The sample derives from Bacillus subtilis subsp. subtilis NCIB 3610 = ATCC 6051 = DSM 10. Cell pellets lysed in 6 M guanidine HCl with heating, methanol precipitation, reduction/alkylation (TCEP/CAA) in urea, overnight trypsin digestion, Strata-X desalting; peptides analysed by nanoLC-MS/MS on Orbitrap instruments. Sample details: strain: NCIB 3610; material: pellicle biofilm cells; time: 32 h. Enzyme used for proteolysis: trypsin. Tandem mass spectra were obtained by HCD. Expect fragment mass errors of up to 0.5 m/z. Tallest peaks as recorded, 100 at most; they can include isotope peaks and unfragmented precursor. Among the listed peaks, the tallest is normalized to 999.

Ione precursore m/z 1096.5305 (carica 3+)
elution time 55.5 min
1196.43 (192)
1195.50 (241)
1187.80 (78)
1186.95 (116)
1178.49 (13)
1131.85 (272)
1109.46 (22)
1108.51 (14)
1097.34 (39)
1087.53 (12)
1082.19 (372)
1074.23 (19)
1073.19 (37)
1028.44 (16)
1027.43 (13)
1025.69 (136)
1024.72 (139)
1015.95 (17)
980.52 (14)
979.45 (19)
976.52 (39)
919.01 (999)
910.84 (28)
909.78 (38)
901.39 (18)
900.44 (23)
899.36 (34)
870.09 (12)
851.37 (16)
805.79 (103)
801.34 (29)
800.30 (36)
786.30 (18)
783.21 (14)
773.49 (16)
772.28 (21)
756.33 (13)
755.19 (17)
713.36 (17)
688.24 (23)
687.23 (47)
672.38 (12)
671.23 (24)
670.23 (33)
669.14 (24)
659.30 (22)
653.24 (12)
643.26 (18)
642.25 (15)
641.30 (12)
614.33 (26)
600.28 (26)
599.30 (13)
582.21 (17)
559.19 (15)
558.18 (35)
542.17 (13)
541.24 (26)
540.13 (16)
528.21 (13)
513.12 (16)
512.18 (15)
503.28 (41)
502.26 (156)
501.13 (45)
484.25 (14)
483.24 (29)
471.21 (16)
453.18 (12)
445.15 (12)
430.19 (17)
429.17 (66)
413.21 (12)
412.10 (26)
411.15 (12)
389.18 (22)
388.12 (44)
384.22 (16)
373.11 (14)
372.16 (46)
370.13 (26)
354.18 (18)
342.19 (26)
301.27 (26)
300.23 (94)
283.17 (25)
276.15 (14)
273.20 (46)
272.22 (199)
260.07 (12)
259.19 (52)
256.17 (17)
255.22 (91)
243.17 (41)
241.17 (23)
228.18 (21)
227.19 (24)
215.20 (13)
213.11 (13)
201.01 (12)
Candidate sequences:
1) WLEEELVQVNPDPESREEEQFSDLLTR 0.99
Modifications: none
Formula: C143H219N37O52
Theoretical neutral mass: 3286.5630 Da
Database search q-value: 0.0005
From protein: Glutamate synthase [NADPH] large chain (gltA, P39812)
Position in protein: 438-464
Protein's organism: Bacillus subtilis
Residues the ladder does not order: W1-L2, Q8-N10, P11-E14, S15-D23, L24-R27
Assignments:
* 259.19 = y2-NH3
* 272.22 = a2
* 300.23 = b2
* 372.16 = y3-NH3
* 373.11 = y3-NH3 13C
* 429.17 = b3
* 430.19 = b3 13C
* 502.26 = y4
* 503.28 = y4 13C
* 558.18 = b4
* 559.19 = b4 13C
* 600.28 = y5-NH3
* 687.23 = b5
* 688.24 = b5 13C
* 800.30 = b6
* 805.79 = y13^2
* 899.36 = b7
* 900.44 = b7 13C
* 1024.72 = y17^2
* 1109.46 = b9-NH3
* 1195.50 = y20^2